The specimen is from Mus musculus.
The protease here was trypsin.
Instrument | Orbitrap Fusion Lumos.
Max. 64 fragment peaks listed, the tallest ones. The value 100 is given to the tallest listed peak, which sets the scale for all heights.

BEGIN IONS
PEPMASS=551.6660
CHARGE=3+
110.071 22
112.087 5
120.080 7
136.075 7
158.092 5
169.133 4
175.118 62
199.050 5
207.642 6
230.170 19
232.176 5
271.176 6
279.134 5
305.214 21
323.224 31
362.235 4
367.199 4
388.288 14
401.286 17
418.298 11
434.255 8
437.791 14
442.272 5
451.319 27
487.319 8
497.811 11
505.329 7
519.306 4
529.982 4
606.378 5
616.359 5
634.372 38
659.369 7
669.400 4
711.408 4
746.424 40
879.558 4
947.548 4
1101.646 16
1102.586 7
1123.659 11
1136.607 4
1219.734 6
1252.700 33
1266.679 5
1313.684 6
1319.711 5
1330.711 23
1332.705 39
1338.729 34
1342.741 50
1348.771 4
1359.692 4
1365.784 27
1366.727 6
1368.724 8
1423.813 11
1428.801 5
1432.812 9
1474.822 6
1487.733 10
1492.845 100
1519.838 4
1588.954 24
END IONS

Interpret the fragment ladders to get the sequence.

For precursor m/z 551.6660 and charge 3+: neutral mass 1651.976 Da.

The y ladder begins at 19.018 (water plus a proton) and is read from the C-terminus:
y1 175.118: +156.100 = R
y3 401.286: +226.168 = a mass that would fit L/I + L/I
y5 659.369: +258.083 = a mass that would fit E + E
y7 1219.734: +560.365 = a gap consistent with K(+304.21) + Q
Delta (MH+ - last y): 433.25 = E with the terminal +304.21

Reading the b ions from the N-terminus, with a proton (1.007) as the start:
b1 434.255: +433.248 = E with the terminal +304.21
b(n) 1123.659: +689.404 = a gap that this step does not resolve
b(n) 1252.700: +129.041 = E
b(n) 1365.784: +113.084 = L/I
Step from the final b ion to the whole peptide (MH+ - H2O): 269.19 = a gap consistent with L/I + R

Given the precursor mass, the b ion at 1123.659 and the y ion at 659.369 break bonds that are 129.04 apart: E
Given the precursor mass, the b ion at 1365.784 and the y ion at 175.118 break bonds that are 113.09 apart: L/I

From these steps alone: [+304.2071]-E(560.365 Da)EELLR. I and L are not distinguished.

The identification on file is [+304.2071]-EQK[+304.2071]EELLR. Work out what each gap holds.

560.365 = QK[+304.2071] (calculated 560.361)
The peptide's calculated mass is 1651.975 Da.

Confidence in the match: very high, 99%
Peak assignments: 112.09 imm. R-NH3, 158.09 y1-NH3, 175.12 y1, 271.18 y2-NH3, 305.21 whole tag, 401.29 y3, 434.26 b1, 497.81 b3++, 659.37 y5, 1123.66 b4, 1219.73 y7, 1252.70 b5, 1365.78 b6